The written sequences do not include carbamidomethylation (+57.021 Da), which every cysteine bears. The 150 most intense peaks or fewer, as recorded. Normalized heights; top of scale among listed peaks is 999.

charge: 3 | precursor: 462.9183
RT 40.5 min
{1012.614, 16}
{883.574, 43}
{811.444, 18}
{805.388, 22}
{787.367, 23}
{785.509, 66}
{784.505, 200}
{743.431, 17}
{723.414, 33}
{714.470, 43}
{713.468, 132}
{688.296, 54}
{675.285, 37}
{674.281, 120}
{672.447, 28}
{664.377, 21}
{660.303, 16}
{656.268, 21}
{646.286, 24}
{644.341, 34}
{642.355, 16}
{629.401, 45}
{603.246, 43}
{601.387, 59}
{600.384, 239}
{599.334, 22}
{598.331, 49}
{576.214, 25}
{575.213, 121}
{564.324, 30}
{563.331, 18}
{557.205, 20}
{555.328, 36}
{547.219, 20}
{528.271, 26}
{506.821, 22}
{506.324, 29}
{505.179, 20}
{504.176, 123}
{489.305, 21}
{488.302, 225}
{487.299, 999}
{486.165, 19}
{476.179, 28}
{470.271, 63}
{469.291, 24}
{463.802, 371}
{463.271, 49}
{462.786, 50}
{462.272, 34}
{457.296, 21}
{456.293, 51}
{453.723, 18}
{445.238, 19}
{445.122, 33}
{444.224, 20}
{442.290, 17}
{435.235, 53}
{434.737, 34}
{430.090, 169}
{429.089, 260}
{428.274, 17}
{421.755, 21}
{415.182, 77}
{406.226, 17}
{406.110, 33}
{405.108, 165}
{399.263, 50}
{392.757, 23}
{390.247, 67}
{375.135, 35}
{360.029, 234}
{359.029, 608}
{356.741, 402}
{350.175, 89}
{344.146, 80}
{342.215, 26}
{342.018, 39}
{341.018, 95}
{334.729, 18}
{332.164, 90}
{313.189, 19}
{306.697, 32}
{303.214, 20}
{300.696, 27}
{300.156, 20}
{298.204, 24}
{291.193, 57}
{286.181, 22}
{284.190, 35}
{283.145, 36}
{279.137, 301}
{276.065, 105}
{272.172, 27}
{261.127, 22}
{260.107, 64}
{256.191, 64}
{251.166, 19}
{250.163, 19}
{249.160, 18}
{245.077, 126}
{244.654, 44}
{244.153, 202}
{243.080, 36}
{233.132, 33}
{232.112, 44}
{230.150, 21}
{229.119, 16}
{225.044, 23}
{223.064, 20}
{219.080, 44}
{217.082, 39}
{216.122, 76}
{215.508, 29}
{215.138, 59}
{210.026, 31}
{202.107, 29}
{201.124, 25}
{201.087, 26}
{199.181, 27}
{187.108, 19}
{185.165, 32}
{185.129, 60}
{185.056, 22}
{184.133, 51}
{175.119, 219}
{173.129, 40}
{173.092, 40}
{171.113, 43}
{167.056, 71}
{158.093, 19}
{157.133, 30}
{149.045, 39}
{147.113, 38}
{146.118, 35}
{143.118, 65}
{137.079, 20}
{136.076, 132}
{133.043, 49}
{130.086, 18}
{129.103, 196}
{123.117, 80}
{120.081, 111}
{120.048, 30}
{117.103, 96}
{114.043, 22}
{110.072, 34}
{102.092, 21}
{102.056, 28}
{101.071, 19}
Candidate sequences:
1) VCDEVAIIPSKR - 99%
Molecular formula: C59H103N17O19S
Theoretical neutral mass: 1385.7337 Da
Bonds covered: 11 of 11
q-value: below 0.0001
Protein: 40S ribosomal protein S17 (Esi_0035_0049, D7FYT5)
Residues: 33-44
Protein's organism: Ectocarpus siliculosus
Order not fixed by the main ion series: none
Fragment matches:
102.06 immonium E
133.04 immonium C(cam)
158.09 y1-NH3
175.12 y1
232.11 a2
244.15 y4^2
244.65 y4^2 isotope
260.11 b2
300.16 internal EVA
300.70 y5^2
303.21 y2
313.19 internal PSK
344.15 internal DEV
375.14 b3
390.25 y3
392.76 y7^2
405.11 internal CDE
406.11 internal CDE isotope
415.18 internal DEVA
442.29 y8^2
469.29 y4-H2O
470.27 y4-NH3
476.18 a4
486.17 b4-H2O
487.30 y4
488.30 y4 isotope
489.31 y4 2nd isotope
504.18 b4
505.18 b4 isotope
564.32 y10^2
600.38 y5
601.39 y5 isotope
603.25 b5
644.34 y11^2
646.29 a6
656.27 b6-H2O
674.28 b6
675.29 b6 isotope
713.47 y6
714.47 y6 isotope
784.51 y7
785.51 y7 isotope
787.37 b7
883.57 y8
1012.61 y9

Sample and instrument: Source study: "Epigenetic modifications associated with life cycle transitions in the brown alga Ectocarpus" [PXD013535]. The sample was prepared from Ectocarpus siliculosus. Sample conditions: strain: Ec32; material: histones from isolated nuclei; extract: acid-extracted histones, SDS-PAGE gel band, protease digest. The proteins had been digested by trypsin. Run on Q Exactive HF-X, fragmented with HCD.